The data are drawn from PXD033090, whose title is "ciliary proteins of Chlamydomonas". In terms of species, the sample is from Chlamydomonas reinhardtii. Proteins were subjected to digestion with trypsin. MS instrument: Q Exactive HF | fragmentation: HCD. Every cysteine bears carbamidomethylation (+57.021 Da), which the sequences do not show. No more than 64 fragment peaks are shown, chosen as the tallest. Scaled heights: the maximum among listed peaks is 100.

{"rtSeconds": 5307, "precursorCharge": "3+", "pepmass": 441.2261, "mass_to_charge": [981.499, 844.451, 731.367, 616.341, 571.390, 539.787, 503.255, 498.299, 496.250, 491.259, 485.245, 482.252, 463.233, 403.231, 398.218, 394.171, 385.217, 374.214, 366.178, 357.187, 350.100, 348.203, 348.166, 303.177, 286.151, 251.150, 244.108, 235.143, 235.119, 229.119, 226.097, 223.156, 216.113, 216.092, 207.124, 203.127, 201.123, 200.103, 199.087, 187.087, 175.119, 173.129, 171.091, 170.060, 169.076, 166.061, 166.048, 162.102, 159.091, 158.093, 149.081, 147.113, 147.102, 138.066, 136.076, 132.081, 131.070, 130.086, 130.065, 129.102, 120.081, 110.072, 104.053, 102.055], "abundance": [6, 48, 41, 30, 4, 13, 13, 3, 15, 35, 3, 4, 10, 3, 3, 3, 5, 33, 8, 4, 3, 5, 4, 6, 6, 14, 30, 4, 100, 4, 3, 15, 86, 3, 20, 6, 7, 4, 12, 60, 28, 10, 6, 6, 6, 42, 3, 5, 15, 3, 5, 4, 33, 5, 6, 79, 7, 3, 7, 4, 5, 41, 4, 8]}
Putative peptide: GWPHLDLEAQR (0.99)
Chemical formula: C59H88N18O17
Theoretical neutral mass: 1320.6575 Da
Error: -0.8 ppm
Explained intensity: 63%
Cleavages seen: 9 of 10
From protein: Uncharacterized protein (CHLRE_16g654800v5, A0A2K3CT47)
Taxon: Chlamydomonas reinhardtii
Order not shown by the fragments: G1-W2
Fragment ions: {"imm E": 102.055, "imm H": 110.072, "y1-NH3": 158.093, "imm W": 159.091, "y1": 175.119, "AQ internal": 200.103, "LD-CO internal": 201.123, "PH-CO internal": 207.124, "a2": 216.113, "HL-CO internal": 223.156, "b2-H2O": 226.097, "LD internal": 229.119, "PH internal": 235.119, "b2": 244.108, "HL internal": 251.150, "y2-NH3": 286.151, "y2": 303.177, "PHL internal": 348.203, "y3-NH3": 357.187, "HLD internal": 366.178, "y3": 374.214, "PHLD internal": 463.233, "y8-H2O++": 482.252, "y4-H2O": 485.245, "y8++": 491.259, "y4": 503.255, "y9++": 539.787, "y5": 616.341, "y6": 731.367, "y7": 844.451}